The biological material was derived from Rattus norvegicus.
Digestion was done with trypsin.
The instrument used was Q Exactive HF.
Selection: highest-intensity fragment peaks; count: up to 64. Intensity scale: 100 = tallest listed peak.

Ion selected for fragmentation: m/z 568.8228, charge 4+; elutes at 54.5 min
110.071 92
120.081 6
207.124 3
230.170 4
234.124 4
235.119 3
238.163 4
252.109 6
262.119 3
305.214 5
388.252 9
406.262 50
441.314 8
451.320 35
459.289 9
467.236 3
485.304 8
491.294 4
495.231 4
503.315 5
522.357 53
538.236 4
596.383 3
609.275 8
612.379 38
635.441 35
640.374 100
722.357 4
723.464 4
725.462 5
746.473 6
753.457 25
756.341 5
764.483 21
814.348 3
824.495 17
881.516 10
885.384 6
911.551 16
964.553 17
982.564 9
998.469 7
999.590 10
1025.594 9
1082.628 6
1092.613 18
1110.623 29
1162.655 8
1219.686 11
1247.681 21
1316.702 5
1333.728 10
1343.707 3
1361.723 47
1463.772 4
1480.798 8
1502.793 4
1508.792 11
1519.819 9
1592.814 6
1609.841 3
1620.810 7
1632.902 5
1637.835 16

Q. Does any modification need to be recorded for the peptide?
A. Yes. The peptide carries the following: a TMTpro tag on the N-terminus and a TMTpro tag on K15.

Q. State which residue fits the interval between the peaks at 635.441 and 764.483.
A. Gap of 129.042 observed, consistent with residue mass 129.043 for glutamate (E).

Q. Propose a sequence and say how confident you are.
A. (+304.21)-TPHLAGTQHNFELAK(+304.21) [99%]

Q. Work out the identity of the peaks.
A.
- 640.374: b3
- 110.071: imm. H
- 522.357: y2
- 406.262: b1
- 1361.723: b10
- 612.379: a3
- 635.441: y3
- 451.320: y1
- 1110.623: b8
- 753.457: b4
- 764.483: y4
- 1247.681: b9
- 1092.613: b8-H2O
- 964.553: b7-H2O
- 824.495: b5
- 911.551: y5
- 1637.835: b12
- 1219.686: a9
- 1508.792: b11
- 1333.728: a10
- 881.516: b6
- 982.564: b7
- 1025.594: y6
- 1519.819: y11
- 1480.798: a11
- 485.304: b2-H2O
- 1162.655: y7
- 1620.810: b12-NH3
- 1082.628: a8
- 120.081: imm. F
- 746.473: y4-H2O
- 252.109: int HN
- 503.315: b2
- 305.214: tag ion
- 725.462: a4
- 1632.902: y12
- 234.124: int NF-CO
- 1502.793: y11-NH3
- 262.119: int NF
- 1609.841: a12
- 235.119: int PH
- 207.124: int PH-CO
- 1343.707: b10-H2O

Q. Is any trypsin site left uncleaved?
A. None.

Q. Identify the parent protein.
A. Glutamate carboxypeptidase 2 (Folh1, P70627), residues 82 to 96.